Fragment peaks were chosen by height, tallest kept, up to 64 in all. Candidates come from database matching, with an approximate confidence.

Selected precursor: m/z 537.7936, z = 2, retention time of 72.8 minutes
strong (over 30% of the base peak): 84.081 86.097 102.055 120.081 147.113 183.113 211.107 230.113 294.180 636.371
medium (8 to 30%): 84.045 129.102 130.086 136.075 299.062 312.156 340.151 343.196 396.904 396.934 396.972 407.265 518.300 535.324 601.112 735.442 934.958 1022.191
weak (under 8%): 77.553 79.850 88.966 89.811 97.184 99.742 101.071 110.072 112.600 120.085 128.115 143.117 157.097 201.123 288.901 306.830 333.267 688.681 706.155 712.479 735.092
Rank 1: (pyro)-QVEVTQLFK (0.99)
Chemical formula: C50H79N11O15
Explained intensity: 78%
Cleavages seen: 7 of 8
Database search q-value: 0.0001
Protein: Antigen Sm21.7 (SM21.7, P32070)
Residues: 107-115
Organism: Schistosoma mansoni
Residues whose order the peaks leave open: Q1-V2
Ion assignments:
mz,ion
84.045,a1
84.081,Imm-K-NH3
86.097,Imm-L/I
101.071,Imm-Q
102.055,Imm-E
120.081,Imm-F
129.102,y1-H2O
130.086,y1-NH3
147.113,y1
183.113,a2
201.123,int. VT
211.107,b2
230.113,int. TQ
294.180,y2
312.156,a3
340.151,b3
343.196,int. TQL
407.265,y3
518.300,y4-NH3
535.324,y4
636.371,y5
735.442,y6

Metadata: Biological source: Schistosoma mansoni. Experimental condition: material: esophageal fragment of adult worm; time: adult, 45 days after mouse infection. Protein cleavage by trypsin. MS used: Q Exactive HF.